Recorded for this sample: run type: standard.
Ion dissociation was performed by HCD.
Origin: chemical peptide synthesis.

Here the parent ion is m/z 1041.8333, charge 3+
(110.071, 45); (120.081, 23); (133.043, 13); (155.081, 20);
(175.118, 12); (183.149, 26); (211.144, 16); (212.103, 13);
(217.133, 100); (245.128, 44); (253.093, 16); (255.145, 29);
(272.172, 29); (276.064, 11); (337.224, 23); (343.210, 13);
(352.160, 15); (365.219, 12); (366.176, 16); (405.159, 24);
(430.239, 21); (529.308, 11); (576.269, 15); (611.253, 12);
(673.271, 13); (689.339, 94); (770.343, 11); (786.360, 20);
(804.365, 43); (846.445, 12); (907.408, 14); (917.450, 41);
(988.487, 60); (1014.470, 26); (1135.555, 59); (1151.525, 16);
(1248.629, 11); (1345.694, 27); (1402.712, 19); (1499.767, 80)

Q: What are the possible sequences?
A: PFC[+57.0215]GPNIIDHVVC[+57.0215]DPGPLFALDC[+57.0215]VSAPR (99%)

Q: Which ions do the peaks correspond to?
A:
m/z 110.07: imm(H)
m/z 120.08: imm(F)
m/z 133.04: imm(C(cam))
m/z 155.08: GP internal
m/z 175.12: y1
m/z 183.15: PL-28 internal
m/z 211.14: PL internal
m/z 212.10: PN internal
m/z 217.13: a2
m/z 245.13: b2
m/z 253.09: DH internal
m/z 255.15: y2-17
m/z 272.17: y2
m/z 276.06: C[+57.0215]D internal
m/z 343.21: y3
m/z 352.16: DHV internal
m/z 365.22: PGPL internal
m/z 366.18: IDH internal
m/z 405.16: b3
m/z 430.24: y4
m/z 529.31: y5
m/z 576.27: b10^2
m/z 673.27: b6
m/z 689.34: y6
m/z 786.36: b7
m/z 804.37: y7
m/z 917.45: y8
m/z 988.49: y9
m/z 1014.47: b9
m/z 1135.56: y10
m/z 1151.53: b10
m/z 1248.63: y11
m/z 1345.69: y12
m/z 1402.71: y13
m/z 1499.77: y14

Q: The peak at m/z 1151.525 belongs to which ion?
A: The ion at m/z 1151.525 is b10, corresponding to the first 10 residues (PFCGPNIIDH), charge 1+.

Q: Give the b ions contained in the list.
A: b2, b3, b6, b7, b9 and b10.

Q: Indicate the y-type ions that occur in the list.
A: y1, y2, y3, y4, y5, y6, y7, y8, y9, y10, y11, y12, y13 and y14.

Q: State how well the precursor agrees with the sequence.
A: Expected m/z 1041.8331; deviation +0.1 ppm.